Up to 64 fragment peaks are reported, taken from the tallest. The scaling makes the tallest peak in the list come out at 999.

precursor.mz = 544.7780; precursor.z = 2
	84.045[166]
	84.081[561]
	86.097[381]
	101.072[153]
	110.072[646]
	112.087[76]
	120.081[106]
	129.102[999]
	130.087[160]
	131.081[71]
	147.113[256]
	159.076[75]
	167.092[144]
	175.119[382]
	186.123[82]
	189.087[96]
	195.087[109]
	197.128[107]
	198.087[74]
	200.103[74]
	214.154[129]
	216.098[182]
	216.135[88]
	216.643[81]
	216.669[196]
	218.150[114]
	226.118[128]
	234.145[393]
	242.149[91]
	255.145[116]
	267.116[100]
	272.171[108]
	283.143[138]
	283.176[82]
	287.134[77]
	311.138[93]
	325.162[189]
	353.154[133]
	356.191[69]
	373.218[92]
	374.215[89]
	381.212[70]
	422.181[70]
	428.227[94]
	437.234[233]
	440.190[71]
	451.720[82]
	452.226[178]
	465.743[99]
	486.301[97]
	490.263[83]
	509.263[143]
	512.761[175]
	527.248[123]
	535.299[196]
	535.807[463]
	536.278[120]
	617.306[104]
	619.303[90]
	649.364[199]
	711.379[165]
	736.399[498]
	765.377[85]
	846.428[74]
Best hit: ASGHSYTLPR (prob. 99%)
PTMs: none; Chemical formula: C47H73N15O15; Calculated mass: 1087.5411 Da; Mass error: +0.4 ppm; Cleavages seen: 8 of 9; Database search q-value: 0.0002; Residues whose order the peaks leave open: T7-L8
Labelled peaks: 110.072 is Imm-H; 736.399 is y(6); 175.119 is y(1); 86.097 is Imm-L/I; 437.234 is y(7)++; 649.364 is y(5); 325.162 is a(4); 216.098 is b(3); 509.263 is y(9)++; 353.154 is b(4); 255.145 is y(2)-NH3; 272.171 is y(2); 465.743 is y(8)++; 486.301 is y(4); 428.227 is y(7)-H2O++; 112.087 is Imm-R-NH3; 159.076 is b(2); 198.087 is b(3)-H2O; 131.081 is a(2); 440.190 is b(5); 422.181 is b(5)-H2O

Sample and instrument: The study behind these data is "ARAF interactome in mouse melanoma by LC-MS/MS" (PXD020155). Species of origin: Mus musculus. Sample details: strain: NRAS-mutated mouse melanoma cells; material: cultured melanoma cells; medium: HAM F-12 with 10% fetal bovine serum; extract: anti-ARAF immunoprecipitation, on-bead tryptic digest. The enzyme used for digestion was trypsin. The mass spectrometer used was Q Exactive HF-X, with HCD as the fragmentation method.